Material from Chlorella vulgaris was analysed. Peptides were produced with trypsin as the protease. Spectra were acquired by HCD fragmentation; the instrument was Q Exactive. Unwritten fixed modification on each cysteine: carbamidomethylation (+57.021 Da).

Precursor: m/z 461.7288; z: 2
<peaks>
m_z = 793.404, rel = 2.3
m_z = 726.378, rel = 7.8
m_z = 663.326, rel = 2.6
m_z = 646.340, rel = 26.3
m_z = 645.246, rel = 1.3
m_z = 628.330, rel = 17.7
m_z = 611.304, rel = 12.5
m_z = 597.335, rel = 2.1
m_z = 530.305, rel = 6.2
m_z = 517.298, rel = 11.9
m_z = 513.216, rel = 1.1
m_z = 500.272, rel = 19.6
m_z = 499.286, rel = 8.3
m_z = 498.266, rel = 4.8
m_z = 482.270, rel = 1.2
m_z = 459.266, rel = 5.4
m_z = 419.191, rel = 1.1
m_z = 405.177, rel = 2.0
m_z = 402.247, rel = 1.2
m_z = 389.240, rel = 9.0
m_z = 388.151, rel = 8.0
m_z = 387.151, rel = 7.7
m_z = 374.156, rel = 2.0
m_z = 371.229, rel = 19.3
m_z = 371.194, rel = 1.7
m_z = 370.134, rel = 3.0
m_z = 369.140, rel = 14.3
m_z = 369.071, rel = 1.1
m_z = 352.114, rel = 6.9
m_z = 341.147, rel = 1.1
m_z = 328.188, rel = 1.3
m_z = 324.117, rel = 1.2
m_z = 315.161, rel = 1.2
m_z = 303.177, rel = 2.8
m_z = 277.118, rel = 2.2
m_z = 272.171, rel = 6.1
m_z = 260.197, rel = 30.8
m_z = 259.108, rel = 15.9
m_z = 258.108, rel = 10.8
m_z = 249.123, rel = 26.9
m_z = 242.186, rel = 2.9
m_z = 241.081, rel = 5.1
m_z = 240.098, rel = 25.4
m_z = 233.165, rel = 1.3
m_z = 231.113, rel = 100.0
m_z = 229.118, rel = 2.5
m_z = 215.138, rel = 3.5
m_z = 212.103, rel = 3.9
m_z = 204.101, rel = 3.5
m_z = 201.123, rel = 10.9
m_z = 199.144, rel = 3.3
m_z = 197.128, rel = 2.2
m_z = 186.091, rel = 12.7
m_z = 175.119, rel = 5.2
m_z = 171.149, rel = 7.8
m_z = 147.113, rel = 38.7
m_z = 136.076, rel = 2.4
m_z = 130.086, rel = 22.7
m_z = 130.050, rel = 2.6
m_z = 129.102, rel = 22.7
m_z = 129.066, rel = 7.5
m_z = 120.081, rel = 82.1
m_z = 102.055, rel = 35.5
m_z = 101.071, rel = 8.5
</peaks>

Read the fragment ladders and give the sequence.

With a charge of 2+, the precursor at m/z 461.7288 amounts to 921.443 Da as a neutral molecule.

y series, reading in from the C-terminus, initial value water plus a proton (19.018):
y1 147.113: +128.095 = K
y2 260.197: +113.084 = L/I
y3 389.240: +129.043 = E
y4 517.298: +128.058 = Q
y5 646.340: +129.042 = E
y6 793.404: +147.064 = F
Between the last y ion and the whole peptide (MH+): 129.05 = E

The peptide that matches is EFEQELK, with a calculated mass of 921.444 Da. The masses do not tell L from I, so that choice is not read from the ladders.

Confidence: secure, 99%
Matched peaks: 147.113 (y1); 260.197 (y2); 389.240 (y3); 517.298 (y4); 646.340 (y5); 793.404 (y6); 277.118 (b2); 129.102 (y1-H2O); 130.086 (y1-NH3); 242.186 (y2-H2O); 371.229 (y3-H2O); 499.286 (y4-H2O); 500.272 (y4-NH3); 628.330 (y5-H2O); 315.161 (y5-NH3²⁺); 259.108 (b2-H2O); 388.151 (b3-H2O); 645.246 (b5-H2O); 102.055 (a1); 249.123 (a2); 240.098 (EQ-H2O internal); 258.108 (EQ internal); 369.140 (EQE-H2O internal); 371.194 (QEL internal); 387.151 (EQE internal); 405.177 (FEQ internal); 101.071 (Imm-Q); 120.081 (Imm-F)